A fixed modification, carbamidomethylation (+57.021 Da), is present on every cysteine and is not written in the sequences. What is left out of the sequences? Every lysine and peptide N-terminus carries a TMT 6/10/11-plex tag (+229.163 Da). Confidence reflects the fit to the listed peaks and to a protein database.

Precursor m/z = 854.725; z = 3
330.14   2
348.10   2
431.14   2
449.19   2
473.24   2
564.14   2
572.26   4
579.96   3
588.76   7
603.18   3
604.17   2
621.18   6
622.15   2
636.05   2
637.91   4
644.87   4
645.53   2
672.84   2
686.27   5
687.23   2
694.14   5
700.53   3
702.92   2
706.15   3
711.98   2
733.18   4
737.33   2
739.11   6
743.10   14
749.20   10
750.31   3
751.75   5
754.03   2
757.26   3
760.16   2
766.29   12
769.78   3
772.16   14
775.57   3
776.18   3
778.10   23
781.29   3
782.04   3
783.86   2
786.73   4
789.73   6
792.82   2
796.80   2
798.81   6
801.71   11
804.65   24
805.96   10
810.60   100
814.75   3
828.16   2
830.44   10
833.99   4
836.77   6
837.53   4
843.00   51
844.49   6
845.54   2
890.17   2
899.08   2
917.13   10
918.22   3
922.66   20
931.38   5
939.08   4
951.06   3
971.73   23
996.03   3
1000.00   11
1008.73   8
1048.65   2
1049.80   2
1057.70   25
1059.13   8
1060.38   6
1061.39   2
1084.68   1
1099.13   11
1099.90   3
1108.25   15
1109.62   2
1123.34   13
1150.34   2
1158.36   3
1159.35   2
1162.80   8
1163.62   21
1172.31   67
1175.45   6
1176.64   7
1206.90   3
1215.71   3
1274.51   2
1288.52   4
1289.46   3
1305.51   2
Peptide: NEVNGTSEDIKS[+79.9663]EGDTQSN, very strong, 99%
Modified residues: phosphorylation on S12 | Formula: C94[13C]8H167N26[15N]2O46P | Share of listed intensity explained: 40% | Bond coverage: 13 of 18 | From protein: Luc7-like protein 3 (LUC7L3, O95232) | Protein positions: 414-432 | Organism: Homo sapiens | Order not shown by the fragments: N1-V3, G5-T6, E8-D9, S12-E13
Ion assignments: b17²⁺ = 1172.31, b15²⁺ = 1057.70, b13²⁺ = 971.73, b13-H3PO4²⁺ = 922.66, b16²⁺ = 1108.25, y11-H2O²⁺ or b5 = 743.10, b17-H3PO4²⁺ = 1123.34, b14²⁺ = 1000.00, b16-H2O²⁺ = 1099.13, y8 = 917.13, b15-H3PO4²⁺ = 1008.73, b16-H3PO4²⁺ = 1059.13, y9-H3PO4 = 1176.64, b9 = 1175.45, y6 = 621.18, b6 = 844.49, b4 = 686.27, b7 = 931.38, y15²⁺ = 939.08, b3 = 572.26, b10 = 1288.52, y9²⁺ = 637.91, y8 isotope = 918.22, y16²⁺ = 996.03, b10 isotope = 1289.46, b18²⁺ = 1215.71, b14-H3PO4²⁺ = 951.06, y5 = 564.14, y4 = 449.19, y3 = 348.10, b6 isotope = 845.54, b4 isotope = 687.23, y9 = 1274.51, y6 isotope = 622.15

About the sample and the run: The sample was taken from Homo sapiens. The sample: strain: HEK293T; material: cells; extract: phosphopeptide enrichment (Fe-NTA); fraction: 1. Enzymatic digestion was performed using trypsin. Tandem mass spectra were obtained on Orbitrap Fusion Lumos by means of CID fragmentation. Fragment masses are of low resolution, good to about 0.5 m/z.